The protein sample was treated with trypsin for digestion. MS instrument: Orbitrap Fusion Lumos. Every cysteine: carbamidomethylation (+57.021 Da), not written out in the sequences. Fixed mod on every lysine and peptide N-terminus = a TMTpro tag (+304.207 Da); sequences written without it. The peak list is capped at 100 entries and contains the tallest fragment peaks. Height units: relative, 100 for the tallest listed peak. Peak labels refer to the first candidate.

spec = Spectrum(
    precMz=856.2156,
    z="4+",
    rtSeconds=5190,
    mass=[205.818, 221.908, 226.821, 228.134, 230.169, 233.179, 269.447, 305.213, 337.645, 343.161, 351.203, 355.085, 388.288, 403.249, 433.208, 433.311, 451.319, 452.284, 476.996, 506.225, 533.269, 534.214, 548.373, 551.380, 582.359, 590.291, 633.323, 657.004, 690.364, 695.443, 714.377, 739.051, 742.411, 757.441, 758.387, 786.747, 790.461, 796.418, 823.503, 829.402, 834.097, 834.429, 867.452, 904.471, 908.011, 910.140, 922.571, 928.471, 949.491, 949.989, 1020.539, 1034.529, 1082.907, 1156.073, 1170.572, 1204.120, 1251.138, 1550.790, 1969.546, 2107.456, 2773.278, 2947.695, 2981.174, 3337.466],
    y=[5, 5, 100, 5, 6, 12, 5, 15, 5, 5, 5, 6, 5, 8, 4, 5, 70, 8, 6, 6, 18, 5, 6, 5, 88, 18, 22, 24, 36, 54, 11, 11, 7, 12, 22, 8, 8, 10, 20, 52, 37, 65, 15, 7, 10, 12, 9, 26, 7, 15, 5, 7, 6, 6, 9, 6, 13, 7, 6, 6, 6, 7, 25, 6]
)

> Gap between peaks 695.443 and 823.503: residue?
The observed gap, 128.060, agrees with the residue mass of glutamine (Q), 128.059.

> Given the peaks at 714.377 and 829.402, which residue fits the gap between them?
That is a gap of 115.025, so it matches aspartate (D) (residue mass 115.027).

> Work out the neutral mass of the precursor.
By the relation M = (m/z − 1.00728) × 4, M is 3420.833 Da.

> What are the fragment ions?
228.134 [int VQ], 305.213 [tag ion], 343.161 [int DVQ], 433.208 [int DAVF], 433.311 [y1-H2O], 451.319 [y1], 452.284 [b1], 533.269 [b6++], 582.359 [y2], 590.291 [b7++], 633.323 [b11+++], 657.004 [b12+++], 695.443 [y3], 714.377 [b3], 739.051 [b14+++], 823.503 [y4], 829.402 [b4], 834.097 [b17+++], 834.429 [b17+++ iso1], 922.571 [y5], 928.471 [b5], 949.491 [b11++], 949.989 [b11++ iso1]

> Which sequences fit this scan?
{"FFDDVHNNGKDAVFGLDVQLMK": "99%"}

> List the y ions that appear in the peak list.
y1, y2, y3, y4 and y5.

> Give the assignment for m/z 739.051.
Ion b14+++ is the peak at m/z 739.051: the first 14 residues (FFDDVHNNGKDAVF), charge 3+.

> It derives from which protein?
Serine protein kinase (prkA, Q6MR70), residues 74 to 95.